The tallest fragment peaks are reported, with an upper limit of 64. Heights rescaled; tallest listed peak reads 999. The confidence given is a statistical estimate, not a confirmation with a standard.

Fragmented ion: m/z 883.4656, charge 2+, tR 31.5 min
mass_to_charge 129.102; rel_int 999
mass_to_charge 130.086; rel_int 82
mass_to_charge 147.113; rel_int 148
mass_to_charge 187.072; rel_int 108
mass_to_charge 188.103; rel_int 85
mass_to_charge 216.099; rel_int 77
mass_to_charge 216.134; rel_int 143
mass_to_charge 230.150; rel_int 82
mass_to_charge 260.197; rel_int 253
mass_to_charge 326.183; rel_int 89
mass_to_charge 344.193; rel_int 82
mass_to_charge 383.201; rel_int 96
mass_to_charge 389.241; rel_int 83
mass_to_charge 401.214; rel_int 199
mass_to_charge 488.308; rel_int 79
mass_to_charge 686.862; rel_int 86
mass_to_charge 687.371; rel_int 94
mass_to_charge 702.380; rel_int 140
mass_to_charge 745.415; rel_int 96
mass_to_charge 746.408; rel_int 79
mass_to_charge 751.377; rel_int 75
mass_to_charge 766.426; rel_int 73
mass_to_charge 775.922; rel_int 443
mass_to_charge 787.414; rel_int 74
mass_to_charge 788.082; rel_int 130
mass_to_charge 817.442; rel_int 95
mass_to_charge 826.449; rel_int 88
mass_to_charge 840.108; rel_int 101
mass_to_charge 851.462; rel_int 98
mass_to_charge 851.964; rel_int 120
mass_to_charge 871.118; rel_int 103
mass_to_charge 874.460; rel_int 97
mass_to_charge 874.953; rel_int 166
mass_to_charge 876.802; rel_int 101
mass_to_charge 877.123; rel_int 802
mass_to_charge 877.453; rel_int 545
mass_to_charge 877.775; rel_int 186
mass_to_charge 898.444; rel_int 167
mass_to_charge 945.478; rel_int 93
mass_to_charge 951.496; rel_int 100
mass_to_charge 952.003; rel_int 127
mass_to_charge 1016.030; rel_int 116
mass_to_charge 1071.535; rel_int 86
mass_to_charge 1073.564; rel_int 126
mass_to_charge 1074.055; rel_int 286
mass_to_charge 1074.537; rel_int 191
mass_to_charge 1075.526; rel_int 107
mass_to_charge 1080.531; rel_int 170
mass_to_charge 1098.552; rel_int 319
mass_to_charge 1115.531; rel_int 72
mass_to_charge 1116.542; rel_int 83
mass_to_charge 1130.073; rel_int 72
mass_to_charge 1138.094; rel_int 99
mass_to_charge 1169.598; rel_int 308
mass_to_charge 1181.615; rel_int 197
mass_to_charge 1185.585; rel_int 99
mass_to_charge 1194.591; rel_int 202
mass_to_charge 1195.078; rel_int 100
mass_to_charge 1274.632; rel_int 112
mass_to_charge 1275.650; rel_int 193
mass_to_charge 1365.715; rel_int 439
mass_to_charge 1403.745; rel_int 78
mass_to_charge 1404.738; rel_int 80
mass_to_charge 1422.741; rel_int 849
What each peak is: a2 = 188.103, b2 = 216.099, b3-H2O = 326.183, b3 = 344.193, b4-H2O = 383.201, b4 = 401.214, y6 = 751.377, y14^2 = 775.922, y15-H2O^2 = 817.442, y15^2 = 826.449, b9-NH3 = 851.462, precursor-H2O^2 = 874.460, precursor-NH3^2 = 874.953, y7 = 898.444, y9 = 1098.552, y10 = 1169.598, y12 = 1365.715, y13-H2O = 1404.738, y13 = 1422.741
Sequence: NTKGPVASIFYQGLDR
How sure: confident, 99%
Close rivals: none
Modified residues: none
Explained intensity: 34%
Bond coverage: 8 of 15
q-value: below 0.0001
Neutral mass: 1764.917 Da

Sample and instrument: Species listed for the study: Cellulophaga lytica and Pseudosulfitobacter pseudonitzschiae. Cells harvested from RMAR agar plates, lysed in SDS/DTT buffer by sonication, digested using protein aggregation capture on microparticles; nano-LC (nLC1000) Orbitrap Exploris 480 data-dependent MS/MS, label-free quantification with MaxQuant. Sample details: material: cells from agar colonies; medium: RMAR agar (1.2% agar). The digesting enzyme was trypsin. Peptides were fragmented with HCD and the spectra were recorded on Orbitrap Exploris 480.